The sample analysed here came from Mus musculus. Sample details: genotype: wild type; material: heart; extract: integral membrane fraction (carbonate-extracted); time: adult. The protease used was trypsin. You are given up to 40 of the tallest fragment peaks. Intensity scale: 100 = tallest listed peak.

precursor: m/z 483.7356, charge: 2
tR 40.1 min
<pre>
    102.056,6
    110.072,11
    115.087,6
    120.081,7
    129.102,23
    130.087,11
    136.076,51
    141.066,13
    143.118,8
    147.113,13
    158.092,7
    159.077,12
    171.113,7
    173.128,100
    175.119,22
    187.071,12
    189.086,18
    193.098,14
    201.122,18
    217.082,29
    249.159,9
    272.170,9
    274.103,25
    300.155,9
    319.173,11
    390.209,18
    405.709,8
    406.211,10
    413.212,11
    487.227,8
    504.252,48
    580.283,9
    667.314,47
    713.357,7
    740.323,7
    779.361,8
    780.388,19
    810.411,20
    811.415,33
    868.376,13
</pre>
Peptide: ADLYNASGR (99%)
Formula: C40H63N13O15 | Calculated monoisotopic mass: 965.4567 Da | Precursor error: -0.0 ppm | Intensity explained: 34% | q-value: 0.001 | Protein: Electrogenic aspartate/glutamate antiporter SLC25A12, mitochondrial (Slc25a12, Q8BH59) | Termini: one end was not made by the enzyme
Annotation:
136.08	Y immonium
504.25	y5
667.31	y6
175.12	y1
390.21	y4
159.08	a2
187.07	b2
319.17	y3
300.16	b3
487.23	y5-NH3
158.09	y1-NH3